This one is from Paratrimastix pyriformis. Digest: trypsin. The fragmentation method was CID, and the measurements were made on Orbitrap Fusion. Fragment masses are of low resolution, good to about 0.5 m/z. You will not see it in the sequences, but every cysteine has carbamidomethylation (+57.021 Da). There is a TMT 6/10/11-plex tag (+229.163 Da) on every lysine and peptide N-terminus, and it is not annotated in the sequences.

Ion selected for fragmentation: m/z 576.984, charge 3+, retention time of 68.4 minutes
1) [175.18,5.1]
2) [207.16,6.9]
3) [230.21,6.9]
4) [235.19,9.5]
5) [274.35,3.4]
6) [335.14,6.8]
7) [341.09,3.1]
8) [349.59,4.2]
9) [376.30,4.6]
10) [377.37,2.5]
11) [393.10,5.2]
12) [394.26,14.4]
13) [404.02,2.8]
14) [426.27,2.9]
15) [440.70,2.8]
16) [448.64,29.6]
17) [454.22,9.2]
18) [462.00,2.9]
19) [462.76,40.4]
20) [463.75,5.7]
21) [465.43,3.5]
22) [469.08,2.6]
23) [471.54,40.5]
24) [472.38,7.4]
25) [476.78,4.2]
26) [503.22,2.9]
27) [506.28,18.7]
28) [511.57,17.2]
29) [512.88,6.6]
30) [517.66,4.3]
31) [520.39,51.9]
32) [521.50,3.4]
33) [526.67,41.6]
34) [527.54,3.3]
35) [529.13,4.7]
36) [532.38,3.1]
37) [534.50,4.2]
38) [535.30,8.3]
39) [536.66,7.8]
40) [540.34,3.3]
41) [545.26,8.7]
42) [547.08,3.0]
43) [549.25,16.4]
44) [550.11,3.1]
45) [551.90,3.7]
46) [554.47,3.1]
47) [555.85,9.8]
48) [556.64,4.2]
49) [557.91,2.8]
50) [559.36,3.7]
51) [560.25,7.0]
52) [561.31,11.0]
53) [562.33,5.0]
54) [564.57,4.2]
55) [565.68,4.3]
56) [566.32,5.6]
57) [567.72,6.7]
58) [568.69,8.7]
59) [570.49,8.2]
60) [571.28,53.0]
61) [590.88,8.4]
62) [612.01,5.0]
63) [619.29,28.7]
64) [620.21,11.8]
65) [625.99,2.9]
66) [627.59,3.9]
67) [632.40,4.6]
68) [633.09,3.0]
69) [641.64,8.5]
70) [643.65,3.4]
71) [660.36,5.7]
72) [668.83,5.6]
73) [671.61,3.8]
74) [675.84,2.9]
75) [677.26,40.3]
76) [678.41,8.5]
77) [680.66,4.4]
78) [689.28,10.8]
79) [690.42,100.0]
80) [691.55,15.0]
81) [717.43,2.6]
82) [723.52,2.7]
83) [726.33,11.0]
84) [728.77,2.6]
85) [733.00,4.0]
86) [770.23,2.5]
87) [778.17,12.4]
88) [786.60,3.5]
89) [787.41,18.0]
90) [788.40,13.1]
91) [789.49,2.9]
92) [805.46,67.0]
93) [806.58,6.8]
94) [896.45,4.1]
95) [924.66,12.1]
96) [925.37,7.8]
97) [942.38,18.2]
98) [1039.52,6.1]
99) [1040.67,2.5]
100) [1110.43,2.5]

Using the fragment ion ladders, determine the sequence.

The 3+ precursor ion, m/z 576.984, has neutral mass 1727.930 Da.

y series read C-terminus first; origin at water plus a proton (19.018):
y1 175.18: +156.16 = R
y2 335.14: +159.96 = C(+57.02)
y4 549.25: +214.11 = possibly D + V, or L/I + T (order not shown)
y5 677.26: +128.01 = Q
y6 805.46: +128.20 = Q
y7 942.38: +136.92 = H
y8 1039.52: +97.14 = P
y9 1110.43: +70.91 = A
Going from the last y ion to the whole peptide (MH+): 618.51 = a gap, left open

Stepping through the b ions from the N-terminus, beginning from a proton (1.007):
b1 393.10: +392.09 = Y with the terminal +229.16
b2 506.28: +113.18 = L/I
b3 619.29: +113.01 = L/I
b4 690.42: +71.13 = A
b5 787.41: +96.99 = P
b6 924.66: +137.25 = H

Combined: YLLAPHQQ[214.11]CR. These steps give only the mass of each gap. Each L may be isoleucine.

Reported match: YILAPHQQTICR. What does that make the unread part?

214.11: TI, 214.132 by calculation
The peptide's calculated mass is 1727.934 Da.

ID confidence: very strong, 99%
Explained peaks:
175.18 → y1
335.14 → y2
393.10 → b1
394.26 → y6-H2O++ or b5++
462.76 → b6++
471.54 → y7++
506.28 → b2
520.39 → y8++
526.67 → b7++
549.25 → y4
550.11 → y4 13C
555.85 → y9++
571.28 → p-H2O+++
590.88 → b8++
619.29 → b3
620.21 → b3 13C
641.64 → b9++
677.26 → y5
678.41 → y5 13C
690.42 → b4
691.55 → b4 13C
778.17 → b11++
787.41 → b5
805.46 → y6
806.58 → y6 13C
924.66 → b6
942.38 → y7
1039.52 → y8
1040.67 → y8 13C
1110.43 → y9